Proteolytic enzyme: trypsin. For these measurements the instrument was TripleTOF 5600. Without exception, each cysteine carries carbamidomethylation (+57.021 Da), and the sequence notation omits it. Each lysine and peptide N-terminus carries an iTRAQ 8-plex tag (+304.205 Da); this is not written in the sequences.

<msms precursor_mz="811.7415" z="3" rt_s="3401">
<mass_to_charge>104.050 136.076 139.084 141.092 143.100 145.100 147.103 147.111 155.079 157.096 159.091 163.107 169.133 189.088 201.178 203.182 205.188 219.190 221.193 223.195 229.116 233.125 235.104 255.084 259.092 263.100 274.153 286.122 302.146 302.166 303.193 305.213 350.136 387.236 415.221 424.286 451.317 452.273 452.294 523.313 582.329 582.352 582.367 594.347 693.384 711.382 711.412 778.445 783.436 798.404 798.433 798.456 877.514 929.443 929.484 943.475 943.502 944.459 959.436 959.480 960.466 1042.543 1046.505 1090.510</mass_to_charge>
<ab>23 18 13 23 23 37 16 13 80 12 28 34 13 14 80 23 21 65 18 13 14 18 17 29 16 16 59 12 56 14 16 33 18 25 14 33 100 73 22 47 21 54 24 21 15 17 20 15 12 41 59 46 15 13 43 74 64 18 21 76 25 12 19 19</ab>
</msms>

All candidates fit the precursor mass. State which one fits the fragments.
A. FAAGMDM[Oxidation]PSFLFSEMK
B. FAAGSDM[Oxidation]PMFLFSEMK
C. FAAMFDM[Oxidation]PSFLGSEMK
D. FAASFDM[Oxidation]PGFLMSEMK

D

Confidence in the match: confident, 98%
Peaks accounted for: {"104.05": "immonium M", "302.15": "int. PGF", "424.29": "a1", "451.32": "y1", "452.27": "b1", "523.31": "b2", "582.35": "y2", "594.35": "b3", "693.38": "y3-H2O", "711.41": "y3", "798.43": "y4", "929.48": "y5", "943.48": "b6", "1042.54": "y6", "1090.51": "b7"}